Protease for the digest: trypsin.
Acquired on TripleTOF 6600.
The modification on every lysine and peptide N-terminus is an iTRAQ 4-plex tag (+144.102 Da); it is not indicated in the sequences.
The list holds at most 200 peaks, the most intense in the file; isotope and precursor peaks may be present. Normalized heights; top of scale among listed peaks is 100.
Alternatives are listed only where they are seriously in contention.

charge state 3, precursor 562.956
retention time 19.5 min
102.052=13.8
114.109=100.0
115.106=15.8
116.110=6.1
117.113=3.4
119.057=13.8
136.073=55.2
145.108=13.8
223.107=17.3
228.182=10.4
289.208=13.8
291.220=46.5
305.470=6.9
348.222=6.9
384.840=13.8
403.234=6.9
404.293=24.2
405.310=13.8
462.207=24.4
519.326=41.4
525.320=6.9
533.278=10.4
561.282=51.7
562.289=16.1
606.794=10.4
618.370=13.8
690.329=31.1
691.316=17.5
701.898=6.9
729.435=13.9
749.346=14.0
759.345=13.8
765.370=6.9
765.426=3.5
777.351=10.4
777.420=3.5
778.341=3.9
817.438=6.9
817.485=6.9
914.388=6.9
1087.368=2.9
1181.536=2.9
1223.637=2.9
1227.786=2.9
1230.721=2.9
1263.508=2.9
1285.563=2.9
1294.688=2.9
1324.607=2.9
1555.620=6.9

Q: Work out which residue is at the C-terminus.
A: K = lysine.

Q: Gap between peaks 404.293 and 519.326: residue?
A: The difference is 115.033, which corresponds to aspartate (D), residue mass 115.027.

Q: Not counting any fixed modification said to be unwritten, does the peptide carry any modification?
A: No modifications to list.

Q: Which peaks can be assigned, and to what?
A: y1 (291.220); y2 (404.293); y3 (519.326); y4 (618.370); b3 (462.207); b4 (561.282); b5 (690.329); b6 (777.351); y5-H2O (729.435); b6-H2O (759.345); a4 (533.278); imm(E) (102.052); imm(Y) (136.073); tag ion (145.108); tag reporter (114.109); tag reporter (115.106); tag reporter (116.110); tag reporter (117.113); b4 isotope (562.289)

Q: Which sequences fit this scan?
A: MEGVESYEVDIK - 99%

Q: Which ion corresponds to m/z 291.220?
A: m/z 291.220 is due to y1, that is, the last residue (K), charge 1+.

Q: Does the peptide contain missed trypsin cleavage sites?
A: Count: 0.

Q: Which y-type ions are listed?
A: y1, y2, y3 and y4.